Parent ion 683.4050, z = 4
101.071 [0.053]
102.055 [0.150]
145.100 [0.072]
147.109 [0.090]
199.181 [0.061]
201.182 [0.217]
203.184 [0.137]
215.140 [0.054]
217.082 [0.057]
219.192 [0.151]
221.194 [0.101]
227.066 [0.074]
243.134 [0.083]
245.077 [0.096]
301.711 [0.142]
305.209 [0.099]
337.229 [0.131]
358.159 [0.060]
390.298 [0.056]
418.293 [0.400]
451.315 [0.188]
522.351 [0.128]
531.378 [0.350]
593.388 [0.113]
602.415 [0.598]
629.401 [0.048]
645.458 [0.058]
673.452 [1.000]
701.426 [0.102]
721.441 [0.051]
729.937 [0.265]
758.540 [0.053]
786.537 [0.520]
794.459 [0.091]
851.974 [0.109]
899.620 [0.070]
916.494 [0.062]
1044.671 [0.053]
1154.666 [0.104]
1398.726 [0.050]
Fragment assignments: imm(Q) (101.071); imm(E) (102.055); LE-CO internal (215.140); ED-CO internal (217.082); ED-H2O internal (227.066); LE internal (243.134); ED internal (245.077); cleaved tag (305.209); LED internal (358.159); a1 (390.298); b1 (418.293); y1 (451.315); y2 (522.351); b2 (531.378); y3 (593.388); b3 (602.415); y9^2+ (629.401); a4 (645.458); b4 (673.452); y11^2+ (701.426); y4 (721.441); y12^2+ (729.937); a5 (758.540); b5 (786.537); y13^2+ (794.459); y14^2+ (851.974); b6 (899.620); y15^2+ (916.494); y7 (1044.671)
Plausible peptides:
1. (itraq8)-LLAALLEDEGGSGRPLLQAAK(itraq8) [99%]
Share of listed intensity explained: 80%
Residues whose order the peaks leave open: G11-S12, G13-R14, P15-L17

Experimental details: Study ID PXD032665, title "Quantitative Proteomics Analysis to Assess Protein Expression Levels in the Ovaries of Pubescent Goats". The analysed material came from Capra hircus. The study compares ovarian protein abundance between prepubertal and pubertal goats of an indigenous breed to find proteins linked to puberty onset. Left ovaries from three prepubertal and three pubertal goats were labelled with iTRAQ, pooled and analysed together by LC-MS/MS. Recorded for this sample: strain: Anhui white goat; material: ovary; itraq mix: prepubertal and pubertal ovaries. The enzyme used for digestion was trypsin. Spectra were acquired on Q Exactive HF.